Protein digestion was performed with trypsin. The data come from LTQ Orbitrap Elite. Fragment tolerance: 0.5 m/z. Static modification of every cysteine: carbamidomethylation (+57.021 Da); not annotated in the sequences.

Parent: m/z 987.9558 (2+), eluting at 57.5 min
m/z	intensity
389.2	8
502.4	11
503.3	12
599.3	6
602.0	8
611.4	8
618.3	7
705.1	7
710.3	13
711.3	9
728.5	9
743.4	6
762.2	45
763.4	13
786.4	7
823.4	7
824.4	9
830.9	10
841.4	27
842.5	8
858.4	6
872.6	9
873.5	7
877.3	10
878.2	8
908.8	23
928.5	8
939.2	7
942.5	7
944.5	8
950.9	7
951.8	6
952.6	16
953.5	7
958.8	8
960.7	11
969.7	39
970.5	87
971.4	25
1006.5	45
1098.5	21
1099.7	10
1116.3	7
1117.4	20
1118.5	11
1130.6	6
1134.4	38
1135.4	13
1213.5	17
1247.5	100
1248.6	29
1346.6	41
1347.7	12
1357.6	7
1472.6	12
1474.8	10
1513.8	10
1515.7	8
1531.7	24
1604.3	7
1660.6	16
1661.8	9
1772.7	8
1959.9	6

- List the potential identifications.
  {"ASGVEGQVLQEDGSDGGGGAGK": 0.99}

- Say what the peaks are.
  1247.5 is y14; 762.2 is y10; 1006.5 is y12; 1346.6 is y15; 969.7 is b10; 1134.4 is y13; 1248.6 is y14 iso1; 841.4 is b9; 1531.7 is y17; 908.8 is y20^2; 1098.5 is b11; 1117.4 is y13-NH3; 1213.5 is b12; 952.6 is y21^2 or b10-NH3; 1660.6 is y18; 710.3 is b8-H2O; 763.4 is y10 iso1; 1135.4 is y13 iso1; 503.3 is y7; 1472.6 is b15; 1347.7 is y15 iso1; 1118.5 is y13-NH3 iso1; 1474.8 is y16; 830.9 is y18^2; 1099.7 is b11 iso1; 877.3 is y11; 728.5 is b8; 824.4 is b9-NH3; 1661.8 is y18 iso1; 611.4 is b7-H2O; 389.2 is y5; 842.5 is b9 iso1; 823.4 is b9-H2O; 1116.3 is y13-H2O; 1357.6 is b14; 618.3 is y8

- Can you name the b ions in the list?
  b8, b9, b10, b11, b12, b14 and b15.

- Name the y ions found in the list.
  y5, y7, y8, y10, y11, y12, y13, y14, y15, y16, y17, y18 and y20.

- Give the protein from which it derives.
  Coiled-coil domain-containing protein 80 (CCDC80, A0A8P0SFM7), residues 315 to 336; number of other genes with the same peptide: 1.